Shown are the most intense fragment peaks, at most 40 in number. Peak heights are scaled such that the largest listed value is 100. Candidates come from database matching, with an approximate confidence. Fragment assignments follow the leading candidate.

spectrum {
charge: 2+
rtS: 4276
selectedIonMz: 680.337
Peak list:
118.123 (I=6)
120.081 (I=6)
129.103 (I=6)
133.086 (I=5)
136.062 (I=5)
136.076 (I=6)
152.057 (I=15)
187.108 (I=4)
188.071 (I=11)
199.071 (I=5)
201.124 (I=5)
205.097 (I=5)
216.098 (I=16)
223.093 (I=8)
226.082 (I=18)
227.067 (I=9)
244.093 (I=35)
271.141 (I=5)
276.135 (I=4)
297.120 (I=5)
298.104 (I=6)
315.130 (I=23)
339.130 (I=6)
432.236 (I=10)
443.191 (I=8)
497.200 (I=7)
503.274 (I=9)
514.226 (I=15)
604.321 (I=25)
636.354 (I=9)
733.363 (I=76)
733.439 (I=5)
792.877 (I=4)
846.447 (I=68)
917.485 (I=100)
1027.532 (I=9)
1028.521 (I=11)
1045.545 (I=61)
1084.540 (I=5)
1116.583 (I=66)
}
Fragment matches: 205.097 (y1 +W); 276.135 (y2 +A); 432.236 (y3 +R); 503.274 (y4 +A); 604.321 (y5 +T); 733.363 (y6 +E); 846.447 (y7 +I); 917.485 (y8 +A); 1045.545 (y9 +Q); 1116.583 (y10 +A); 244.093 (b2 +NE); 315.130 (b3 +A); 443.191 (b4 +Q); 514.226 (b5 +A); 1084.540 (b10); 1027.532 (y9-H2O); 1028.521 (y9-NH3); 226.082 (b2-H2O); 227.067 (b2-NH3); 297.120 (b3-H2O); 298.104 (b3-NH3); 497.200 (b5-NH3); 216.098 (a2); 271.141 (internal AQA)
Peptide: NEAQAIETARAW
Certainty: 99%
PTMs: none
Elemental formula: C58H90N18O20
Theoretical neutral mass: 1358.6579 Da
Cleavages seen: 10 of 11
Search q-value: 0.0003
Residues whose order the peaks leave open: N1-E2

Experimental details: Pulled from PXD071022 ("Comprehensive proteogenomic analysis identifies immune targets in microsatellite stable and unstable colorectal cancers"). The sample was sourced from Homo sapiens. Recorded for this sample: material: primary tumor tissue (large intestine); clinical group: colorectal adenocarcinoma; extract: HLA class I peptides (W6/32 immunoprecipitation). Sample preparation did not include digestion with a protease. Acquisition was done on Orbitrap Ascend.